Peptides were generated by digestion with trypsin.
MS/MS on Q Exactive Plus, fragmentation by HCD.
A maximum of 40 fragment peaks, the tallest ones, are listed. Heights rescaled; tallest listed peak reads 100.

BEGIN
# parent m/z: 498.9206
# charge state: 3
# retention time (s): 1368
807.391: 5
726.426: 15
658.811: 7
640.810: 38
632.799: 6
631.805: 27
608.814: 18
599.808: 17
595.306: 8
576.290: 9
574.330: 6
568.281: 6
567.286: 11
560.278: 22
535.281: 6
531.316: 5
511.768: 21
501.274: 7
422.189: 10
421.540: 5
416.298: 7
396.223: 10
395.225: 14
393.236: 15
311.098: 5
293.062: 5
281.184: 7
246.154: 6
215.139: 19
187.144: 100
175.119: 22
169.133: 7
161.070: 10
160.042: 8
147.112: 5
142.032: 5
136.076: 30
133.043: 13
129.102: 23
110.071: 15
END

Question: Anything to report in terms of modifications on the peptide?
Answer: Yes; oxidation on M8.

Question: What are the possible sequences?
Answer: TLEESKEM[Oxidation]DIKR [0.99]

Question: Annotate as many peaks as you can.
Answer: 175.119 [y1], 187.144 [a2], 215.139 [b2], 416.298 [y3], 511.768 [y8++], 567.286 [y9-H2O++], 576.290 [y9++], 608.814 [y10-CH4SO++], 631.805 [y10-H2O++], 640.810 [y10++]

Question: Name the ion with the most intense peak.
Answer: You are looking at a2 at m/z 187.144, which corresponds to the first 2 residues (TL), charge 1+, minus CO.